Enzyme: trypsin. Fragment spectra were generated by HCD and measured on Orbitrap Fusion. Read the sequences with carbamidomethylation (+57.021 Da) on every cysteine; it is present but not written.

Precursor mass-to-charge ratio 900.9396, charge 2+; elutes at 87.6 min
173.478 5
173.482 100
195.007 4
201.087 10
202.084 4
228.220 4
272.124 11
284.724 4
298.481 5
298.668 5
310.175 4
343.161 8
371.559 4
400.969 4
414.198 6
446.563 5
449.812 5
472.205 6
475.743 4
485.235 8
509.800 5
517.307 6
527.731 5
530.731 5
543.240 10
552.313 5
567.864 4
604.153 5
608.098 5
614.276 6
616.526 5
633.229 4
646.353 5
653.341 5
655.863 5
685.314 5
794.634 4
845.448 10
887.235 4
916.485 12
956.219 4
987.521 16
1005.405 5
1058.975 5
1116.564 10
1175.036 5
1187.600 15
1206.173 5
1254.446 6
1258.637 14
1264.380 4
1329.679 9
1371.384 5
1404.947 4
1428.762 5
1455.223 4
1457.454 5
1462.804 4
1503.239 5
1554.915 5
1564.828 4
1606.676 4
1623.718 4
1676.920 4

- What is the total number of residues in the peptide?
  19 residues.

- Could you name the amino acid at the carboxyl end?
  Arginine [R].

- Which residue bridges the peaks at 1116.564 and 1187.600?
  The residue mass of alanine (A) is 71.037, which matches the gap of 71.036.

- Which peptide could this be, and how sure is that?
  AEAAEAAAEAAQAEAASLR
Probability: 99%
Could also be: -

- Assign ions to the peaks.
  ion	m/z
y5	517.307
y6	646.353
y8	845.448
y9	916.485
y10	987.521
y11	1116.564
y12	1187.600
y13	1258.637
y14	1329.679
b2	201.087
b3	272.124
b4	343.161
b5	472.205
b6	543.240
b7	614.276
b8	685.314